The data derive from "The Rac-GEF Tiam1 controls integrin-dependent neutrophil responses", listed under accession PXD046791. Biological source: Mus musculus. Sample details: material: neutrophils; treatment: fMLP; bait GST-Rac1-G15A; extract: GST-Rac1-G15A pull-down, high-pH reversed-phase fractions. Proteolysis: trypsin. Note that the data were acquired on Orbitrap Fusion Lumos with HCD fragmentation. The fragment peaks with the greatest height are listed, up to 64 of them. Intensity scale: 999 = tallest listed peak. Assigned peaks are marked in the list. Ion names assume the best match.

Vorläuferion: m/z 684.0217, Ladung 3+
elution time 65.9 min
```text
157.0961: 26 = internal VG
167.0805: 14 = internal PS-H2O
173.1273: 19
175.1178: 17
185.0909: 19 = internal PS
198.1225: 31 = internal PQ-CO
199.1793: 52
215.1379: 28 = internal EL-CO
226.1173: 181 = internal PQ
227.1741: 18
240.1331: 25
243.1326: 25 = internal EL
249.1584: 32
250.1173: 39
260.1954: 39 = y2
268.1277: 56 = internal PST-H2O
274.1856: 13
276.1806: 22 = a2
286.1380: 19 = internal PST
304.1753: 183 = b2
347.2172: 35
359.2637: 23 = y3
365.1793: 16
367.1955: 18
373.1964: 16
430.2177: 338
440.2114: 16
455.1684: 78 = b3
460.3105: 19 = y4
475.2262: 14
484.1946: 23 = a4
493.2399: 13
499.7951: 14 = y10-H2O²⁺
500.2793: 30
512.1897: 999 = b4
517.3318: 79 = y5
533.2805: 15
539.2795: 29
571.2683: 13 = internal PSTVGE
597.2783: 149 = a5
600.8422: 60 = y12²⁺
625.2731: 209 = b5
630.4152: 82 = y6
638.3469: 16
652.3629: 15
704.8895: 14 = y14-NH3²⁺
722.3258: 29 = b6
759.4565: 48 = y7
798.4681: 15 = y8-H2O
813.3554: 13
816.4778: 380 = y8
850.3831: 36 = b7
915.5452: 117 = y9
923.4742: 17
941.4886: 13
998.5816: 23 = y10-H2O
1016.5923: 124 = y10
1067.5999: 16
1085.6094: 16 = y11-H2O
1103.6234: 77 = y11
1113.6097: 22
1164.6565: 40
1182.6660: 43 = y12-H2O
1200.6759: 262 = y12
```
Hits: {"RFC[Trioxidation]GLPQPSTVGELGTVLK": "90%"}
Theoretical neutral mass: 2049.0565 Da | Share of listed intensity explained: 80% | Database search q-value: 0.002 | Organism: Mus musculus | Observed mass: 2049.043 Da | Order not fixed by the main ion series: R1-F2, L18-K19